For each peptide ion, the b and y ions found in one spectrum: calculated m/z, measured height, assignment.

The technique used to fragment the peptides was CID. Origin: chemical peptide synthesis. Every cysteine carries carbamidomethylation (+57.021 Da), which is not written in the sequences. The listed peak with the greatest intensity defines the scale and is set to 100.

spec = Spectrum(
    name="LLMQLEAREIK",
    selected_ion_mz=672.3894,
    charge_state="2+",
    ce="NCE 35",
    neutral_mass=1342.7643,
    moz=[227.175,260.197,308.692,358.216,373.214,389.239,429.756,478.273,486.274,493.785,542.795,545.341,559.305,599.337,599.359,616.378,728.401,745.420,799.438,858.504,955.539,986.563,1084.582,1117.603,1197.666,1230.688],
    relInt=[13,36,1,4,7,3,6,12,18,10,22,15,97,16,16,71,14,48,3,60,11,28,100,26,54,1],
    annotation=["b2","y2","y5++","b3","y6++","y3","y7++","b8++","b4","y8++","b9++","y4","y9++","b10++","b5","y5","b6","y6","b7","y7","b8","y8","b9","y9","b10","y10"]
)

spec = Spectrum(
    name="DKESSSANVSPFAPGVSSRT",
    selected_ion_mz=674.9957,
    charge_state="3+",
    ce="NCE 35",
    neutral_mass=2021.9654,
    moz=[244.129,274.122,275.153,276.167,352.190,353.156,363.199,373.172,387.709,410.178,450.231,459.712,460.204,461.243,503.228,509.769,547.236,549.299,551.754,553.285,602.820,606.321,625.288,634.268,660.807,695.360,703.373,705.305,709.333,737.844,738.876,774.410,782.392,787.378,819.348,825.908,830.894,874.410,890.429,918.416,921.479,952.461,954.477,1005.448,1018.532,1102.501,1105.564,1204.632,1249.570,1320.607],
    relInt=[1,1,1,1,47,2,4,1,7,1,24,9,5,1,19,84,1,6,3,18,4,14,9,5,44,1,100,6,4,3,2,11,1,15,6,1,6,2,1,15,7,6,1,34,36,1,10,1,3,18],
    annotation=["b2","b5++","y5++","y2","y7++","b7++","y3","b3","y8++","b8++","y4","b9++","b4","y9++","b10++","y10++","b5","y5","b11++","y11++","y12++","y6","b12++","b6","b13++","y14++","y7","b7","b14++","b15++","y15++","y8","y16++","b16++","b8","y17++","b17++","b18++","y18++","b9","y9","b19++","y19++","b10","y10","b11","y11","y12","b12","b13"]
)

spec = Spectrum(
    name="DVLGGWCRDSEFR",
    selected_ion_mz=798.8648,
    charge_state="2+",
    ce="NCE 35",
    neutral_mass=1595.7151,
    moz=[322.187,328.187,385.208,405.199,442.230,451.230,485.214,530.237,538.262,578.254,606.764,628.309,635.275,638.275,653.289,691.817,711.809,741.351,788.340,944.441,969.421,1059.468,1146.500,1155.500,1269.543,1275.542,1422.611],
    relInt=[44,1,1,1,1,2,1,1,44,1,4,2,5,1,6,5,1,100,1,8,1,49,2,1,1,42,6],
    annotation=["y2","b3","b4","y6++","b5","y3","y7++","b9++","y4","y8++","y9++","b6","y10++","b11++","y5","y11++","b12++","y12++","b7","b8","y7","b9","b10","y8","y10","b11","b12"]
)

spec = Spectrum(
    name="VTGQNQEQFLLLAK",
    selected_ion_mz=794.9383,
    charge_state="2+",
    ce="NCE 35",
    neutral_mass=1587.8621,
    moz=[258.145,331.234,386.203,444.318,481.289,500.246,557.402,602.340,628.305,666.370,694.880,704.471,745.404,757.348,832.529,885.406,961.572,1032.474,1089.630,1145.559,1203.673,1258.643,1331.732,1371.727,1388.753,1442.764,1489.801],
    relInt=[1,58,14,60,1,12,36,16,9,12,100,43,68,10,49,9,89,12,54,26,100,39,3,39,22,12,1],
    annotation=["b3","y3","b4","y4","y8++","b5","y5","y10++","b6","y11++","y12++","y6","y13++","b7","y7","b8","y8","b9","y9","b10","y10","b11","y11","b12","y12","b13","y13"]
)